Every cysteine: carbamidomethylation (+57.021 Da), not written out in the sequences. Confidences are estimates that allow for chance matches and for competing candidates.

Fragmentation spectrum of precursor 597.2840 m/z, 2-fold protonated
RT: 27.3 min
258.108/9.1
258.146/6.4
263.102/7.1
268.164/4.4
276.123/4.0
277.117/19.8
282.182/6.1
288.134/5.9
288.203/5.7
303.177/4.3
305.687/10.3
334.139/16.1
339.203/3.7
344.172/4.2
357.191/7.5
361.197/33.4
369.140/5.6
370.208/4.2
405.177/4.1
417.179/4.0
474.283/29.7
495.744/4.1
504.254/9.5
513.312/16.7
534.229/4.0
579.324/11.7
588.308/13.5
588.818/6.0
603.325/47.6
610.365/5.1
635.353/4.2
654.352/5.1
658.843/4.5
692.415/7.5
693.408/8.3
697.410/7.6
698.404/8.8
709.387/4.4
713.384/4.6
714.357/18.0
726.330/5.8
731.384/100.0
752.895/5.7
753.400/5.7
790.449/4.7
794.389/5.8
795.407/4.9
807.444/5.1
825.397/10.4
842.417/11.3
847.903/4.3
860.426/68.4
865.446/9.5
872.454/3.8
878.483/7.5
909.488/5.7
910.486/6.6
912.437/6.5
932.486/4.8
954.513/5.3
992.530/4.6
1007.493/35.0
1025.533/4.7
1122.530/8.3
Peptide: ADFEQELWR
Reliability: 99%
Lower-ranked matches: none
Modifications: none; Calculated monoisotopic mass: 1192.5513 Da; Error: +1.8 ppm; Bonds covered: 7 of 8; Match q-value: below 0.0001; Protein match: peptidylprolyl isomerase (MXAN_0469, Q1DF34); Location: 67-75; Species: Myxococcus xanthus; Precursor neutral mass: 1192.553 Da; Order taken from the database: W8-R9
Fragment ions: [(361.20, "y2"), (474.28, "y3"), (603.33, "y4"), (731.38, "y5"), (860.43, "y6"), (1007.49, "y7"), (504.25, "y7 2+"), (1122.53, "y8"), (334.14, "b3"), (344.17, "y2-NH3"), (714.36, "y5-NH3"), (357.19, "y5-H2O 2+"), (842.42, "y6-H2O"), (495.74, "y7-NH3 2+"), (258.11, "EQ internal"), (263.10, "DF internal"), (277.12, "FE internal"), (405.18, "FEQ internal")]
Probable co-eluting peptide: AAVSHLLWPDSPPAAVR (3+, m/z 596.33): y5 513.31, b6 579.32, y6 610.37, b8 878.48

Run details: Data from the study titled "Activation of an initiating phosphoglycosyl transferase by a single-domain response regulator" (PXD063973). Sample origin: Myxococcus xanthus DK 1622. Enzyme: trypsin. Mass spectrometer: Orbitrap Exploris 480. Fragmentation method: HCD.